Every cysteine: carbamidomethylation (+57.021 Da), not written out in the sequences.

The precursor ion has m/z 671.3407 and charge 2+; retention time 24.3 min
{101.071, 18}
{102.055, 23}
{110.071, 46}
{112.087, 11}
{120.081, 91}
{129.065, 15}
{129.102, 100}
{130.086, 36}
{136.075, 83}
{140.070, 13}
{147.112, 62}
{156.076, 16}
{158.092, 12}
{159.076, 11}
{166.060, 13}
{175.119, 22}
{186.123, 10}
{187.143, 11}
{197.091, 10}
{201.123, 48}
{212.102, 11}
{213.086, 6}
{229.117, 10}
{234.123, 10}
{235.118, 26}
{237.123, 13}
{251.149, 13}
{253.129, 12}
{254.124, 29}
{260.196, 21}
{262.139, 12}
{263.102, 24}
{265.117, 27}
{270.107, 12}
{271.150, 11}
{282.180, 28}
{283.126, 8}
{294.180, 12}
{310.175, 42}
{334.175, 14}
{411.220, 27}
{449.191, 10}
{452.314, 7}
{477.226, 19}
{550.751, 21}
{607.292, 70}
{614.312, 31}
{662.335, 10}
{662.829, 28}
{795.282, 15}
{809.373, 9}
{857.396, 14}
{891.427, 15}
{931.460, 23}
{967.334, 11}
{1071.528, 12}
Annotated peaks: 112.087 [imm(R-NH3)], 129.102 [y1-H2O], 130.086 [y1-NH3], 136.075 [imm(Y)], 147.112 [y1], 254.124 [b2-NH3], 260.196 [y2], 271.150 [b2], 411.220 [y3], 614.312 [y10^2], 662.335 [precursor-H2O^2], 662.829 [precursor-NH3^2], 857.396 [y7], 931.460 [b8], 1071.528 [y9]
Assignment: NRLTPYADELK plus a sodium ion in place of a proton (+21.982 Da), site not determined [highly likely]
Source protein: Apolipoprotein A-IV (APOA4, F6RZ27)
Taxon: Equus caballus

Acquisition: Sample species: Equus caballus. Experimental condition: material: synovial fluid; extract: ProteoMiner depleted. Proteins were cut into peptides with trypsin. Spectrometer: Q Exactive.